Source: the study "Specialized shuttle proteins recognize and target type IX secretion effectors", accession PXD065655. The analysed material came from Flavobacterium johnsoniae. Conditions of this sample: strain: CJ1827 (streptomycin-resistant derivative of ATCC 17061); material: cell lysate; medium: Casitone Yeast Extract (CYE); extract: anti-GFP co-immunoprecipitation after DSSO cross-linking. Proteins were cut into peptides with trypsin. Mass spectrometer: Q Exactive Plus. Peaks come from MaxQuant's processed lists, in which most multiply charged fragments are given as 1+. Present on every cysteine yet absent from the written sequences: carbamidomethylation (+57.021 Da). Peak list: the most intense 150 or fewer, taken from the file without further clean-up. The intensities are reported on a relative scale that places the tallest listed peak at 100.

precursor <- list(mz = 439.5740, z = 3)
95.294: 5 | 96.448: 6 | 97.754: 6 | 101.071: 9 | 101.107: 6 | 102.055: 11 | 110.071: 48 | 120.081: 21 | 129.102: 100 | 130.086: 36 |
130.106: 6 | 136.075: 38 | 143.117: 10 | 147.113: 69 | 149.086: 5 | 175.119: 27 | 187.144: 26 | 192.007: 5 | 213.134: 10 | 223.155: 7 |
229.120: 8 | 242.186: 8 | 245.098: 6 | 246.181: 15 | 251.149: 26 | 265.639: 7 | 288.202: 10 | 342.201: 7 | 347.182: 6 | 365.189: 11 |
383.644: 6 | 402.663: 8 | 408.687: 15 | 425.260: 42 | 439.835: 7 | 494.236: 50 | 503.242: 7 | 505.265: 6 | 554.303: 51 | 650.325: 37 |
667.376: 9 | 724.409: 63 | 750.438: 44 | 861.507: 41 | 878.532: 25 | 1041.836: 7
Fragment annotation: 175.119 y(1); 288.202 y(2); 425.260 y(3); 213.134 y(3)^2; 554.303 y(4); 724.409 y(6); 251.149 b(2); 365.189 b(3); 494.236 b(4); 650.325 b(6); 347.182 b(3)-H2O; 223.155 a(2); 229.120 internal-EV; 102.055 immonium E; 110.071 immonium H
Possible identities:
* HLNEVGIEHLR, probability 99%
Elemental formula: C57H93N19O17; Calculated mass: 1315.6997 Da; Matched intensity: 42%; Bonds covered: 9 of 10; Protein: Pectate lyase superfamily protein domain-containing protein (SAMN05444388_11268, A0A1M5TWR4); Stretches of unproven order: H1-L2